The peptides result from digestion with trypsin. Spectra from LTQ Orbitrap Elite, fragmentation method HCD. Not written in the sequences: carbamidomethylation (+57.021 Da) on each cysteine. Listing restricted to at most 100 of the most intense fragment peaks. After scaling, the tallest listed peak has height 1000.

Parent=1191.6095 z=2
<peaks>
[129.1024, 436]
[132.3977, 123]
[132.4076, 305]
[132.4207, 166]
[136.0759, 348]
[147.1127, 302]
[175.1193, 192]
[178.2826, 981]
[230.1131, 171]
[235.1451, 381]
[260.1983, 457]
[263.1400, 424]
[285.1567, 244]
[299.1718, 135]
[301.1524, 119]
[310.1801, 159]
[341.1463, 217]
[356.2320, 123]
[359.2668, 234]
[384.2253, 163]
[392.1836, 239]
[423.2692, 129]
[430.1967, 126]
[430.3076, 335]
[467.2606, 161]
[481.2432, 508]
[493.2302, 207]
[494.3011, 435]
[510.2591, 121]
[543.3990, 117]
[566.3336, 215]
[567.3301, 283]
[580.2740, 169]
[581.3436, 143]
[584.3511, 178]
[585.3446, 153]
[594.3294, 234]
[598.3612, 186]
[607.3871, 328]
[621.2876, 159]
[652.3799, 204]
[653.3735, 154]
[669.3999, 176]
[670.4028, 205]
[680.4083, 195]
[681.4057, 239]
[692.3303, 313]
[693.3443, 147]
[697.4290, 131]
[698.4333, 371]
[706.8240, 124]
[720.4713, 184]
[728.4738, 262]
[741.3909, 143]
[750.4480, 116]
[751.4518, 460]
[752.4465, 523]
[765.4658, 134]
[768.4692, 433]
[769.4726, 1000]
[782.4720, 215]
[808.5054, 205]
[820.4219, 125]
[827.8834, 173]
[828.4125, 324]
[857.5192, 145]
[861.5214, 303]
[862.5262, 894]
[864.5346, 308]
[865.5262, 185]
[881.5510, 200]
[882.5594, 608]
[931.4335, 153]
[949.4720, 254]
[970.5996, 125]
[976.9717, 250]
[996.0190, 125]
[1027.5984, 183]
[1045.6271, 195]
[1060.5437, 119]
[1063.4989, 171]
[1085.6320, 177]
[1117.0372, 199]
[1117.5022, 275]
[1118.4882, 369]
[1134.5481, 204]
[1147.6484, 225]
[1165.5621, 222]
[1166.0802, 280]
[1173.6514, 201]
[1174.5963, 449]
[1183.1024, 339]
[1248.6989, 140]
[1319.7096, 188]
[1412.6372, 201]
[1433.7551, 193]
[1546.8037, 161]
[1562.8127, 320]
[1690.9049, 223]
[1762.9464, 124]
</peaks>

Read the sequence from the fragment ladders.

The precursor appears at m/z 1191.6095 with charge 2+; its neutral mass is 2381.204 Da.

From a start of water plus a proton (19.018), the y ions read from the C-terminal end:
y1 147.1127: +128.0949 = K
y2 260.1983: +113.0856 = L/I
y3 359.2668: +99.0685 = V
y4 430.3076: +71.0408 = A
y ion 728.4738: +298.1662 = an unresolved gap
y ion 857.5192: +129.0454 = E
y ion 970.5996: +113.0804 = L/I
y ion 1085.6320: +115.0324 = D
y ion 1248.6989: +163.0669 = Y
y ion 1562.8127: +314.1138 = an unresolved gap
y ion 1690.9049: +128.0922 = K
Remainder from the last y ion to MH+: 691.31 = an unresolved gap

From a start of one proton (1.007), the b ions read from the N-terminal end:
b2 263.1400: +262.1327 = perhaps V + Y (order unknown)
b3 392.1836: +129.0436 = E
b4 493.2302: +101.0466 = T
b5 621.2876: +128.0574 = Q
b6 692.3303: +71.0427 = A
b7 820.4219: +128.0916 = K
b8 949.4720: +129.0501 = E
b9 1063.4989: +114.0269 = N
b10 1134.5481: +71.0492 = A
b12 1412.6372: +278.0891 = perhaps D + Y, or F + M, or M + M(+15.99) (order unknown)

Sequence with mass gaps: <gap 262.1327>ETQAKENAYDLE<gap 298.1662>AVLK. L stands for leucine or isoleucine, which have the same mass.

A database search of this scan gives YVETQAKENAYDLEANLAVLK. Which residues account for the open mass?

YV weighs 262.132, for the gap of 262.1327.
ANL weighs 298.164, for the gap of 298.1662.
The peptide's calculated mass is 2381.211 Da.

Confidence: 99%
Marked peaks:
m/z 147.11: y1
m/z 260.20: y2
m/z 359.27: y3
m/z 430.31: y4
m/z 728.47: y7
m/z 857.52: y8
m/z 970.60: y9
m/z 1085.63: y10
m/z 1248.70: y11
m/z 1319.71: y12
m/z 1433.76: y13
m/z 1562.81: y14
m/z 1690.90: y15
m/z 996.02: y18++
m/z 1060.54: y19++
m/z 263.14: b2
m/z 392.18: b3
m/z 493.23: b4
m/z 621.29: b5
m/z 692.33: b6
m/z 820.42: b7
m/z 949.47: b8
m/z 1063.50: b9
m/z 1134.55: b10
m/z 1412.64: b12
m/z 706.82: b12++
m/z 827.88: b14++
m/z 976.97: b17++
m/z 129.10: y1-H2O
m/z 931.43: b8-H2O
m/z 1117.50: b10-NH3
m/z 235.15: a2
m/z 1183.10: precursor-NH3++
m/z 299.17: internal ANL
m/z 301.15: internal TQA
m/z 430.20: internal ETQA
m/z 136.08: imm Y